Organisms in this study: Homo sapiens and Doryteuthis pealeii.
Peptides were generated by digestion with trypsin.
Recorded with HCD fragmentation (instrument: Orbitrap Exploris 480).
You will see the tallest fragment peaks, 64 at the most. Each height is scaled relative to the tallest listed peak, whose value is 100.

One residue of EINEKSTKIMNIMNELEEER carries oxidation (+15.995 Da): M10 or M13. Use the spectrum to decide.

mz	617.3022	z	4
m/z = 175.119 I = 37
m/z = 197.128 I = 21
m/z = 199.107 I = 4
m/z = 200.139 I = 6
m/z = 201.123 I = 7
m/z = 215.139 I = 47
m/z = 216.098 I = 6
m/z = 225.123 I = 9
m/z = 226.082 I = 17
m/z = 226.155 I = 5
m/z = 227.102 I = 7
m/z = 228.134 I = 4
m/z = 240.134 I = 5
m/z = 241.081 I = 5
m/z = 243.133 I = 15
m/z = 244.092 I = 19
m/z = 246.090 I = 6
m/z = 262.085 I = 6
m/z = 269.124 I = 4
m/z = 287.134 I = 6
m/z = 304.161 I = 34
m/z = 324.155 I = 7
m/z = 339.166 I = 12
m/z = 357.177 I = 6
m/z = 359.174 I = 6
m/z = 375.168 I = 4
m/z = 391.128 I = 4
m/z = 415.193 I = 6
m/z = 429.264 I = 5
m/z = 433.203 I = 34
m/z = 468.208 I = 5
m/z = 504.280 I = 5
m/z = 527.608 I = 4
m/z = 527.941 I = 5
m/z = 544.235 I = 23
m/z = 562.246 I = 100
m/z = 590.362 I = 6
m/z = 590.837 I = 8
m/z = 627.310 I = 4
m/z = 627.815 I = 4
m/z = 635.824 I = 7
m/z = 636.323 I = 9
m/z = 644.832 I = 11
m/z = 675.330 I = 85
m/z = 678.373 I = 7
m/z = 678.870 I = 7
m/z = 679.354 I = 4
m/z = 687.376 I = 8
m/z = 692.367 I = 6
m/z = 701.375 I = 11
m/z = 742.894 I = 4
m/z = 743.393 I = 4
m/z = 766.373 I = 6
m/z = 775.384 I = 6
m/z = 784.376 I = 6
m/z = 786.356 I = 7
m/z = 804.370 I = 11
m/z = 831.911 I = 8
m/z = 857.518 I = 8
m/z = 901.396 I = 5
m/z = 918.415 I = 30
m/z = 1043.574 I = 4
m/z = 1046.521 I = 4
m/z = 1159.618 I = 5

There is a fit between b11++ at 644.832 and b12++ at 701.375 and M13, and none between b11++ at 644.832 and b12++ at 701.375 and M10. So it is M13: EINEKSTKIMNIM[Oxidation]NELEEER.

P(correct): 95%
Identified fragments:
175.119,y1+
200.139,int IN-CO
215.139,a2+
216.098,int NE-CO
225.123,b2-H2O+
226.082,int NE-H2O
228.134,int IN
243.133,b2+
244.092,int NE
246.090,int MN
262.085,int M[Oxidation]N
287.134,y2-NH3+
304.161,y2+
339.166,b3-H2O+
357.177,b3+
359.174,int IMN
375.168,int NIM[Oxidation]
391.128,int M[Oxidation]NE
415.193,y3-H2O+
433.203,y3+
468.208,b4-H2O+
544.235,y4-H2O+
562.246,y4+
635.824,b11-H2O++
636.323,b11-NH3++
644.832,b11++
675.330,y5+
692.367,b12-H2O++
701.375,b12++
766.373,b13-NH3++
784.376,b7-H2O+
786.356,y6-H2O+
804.370,y6+
831.911,b14++
901.396,y7-NH3+
918.415,y7+
1043.574,b9+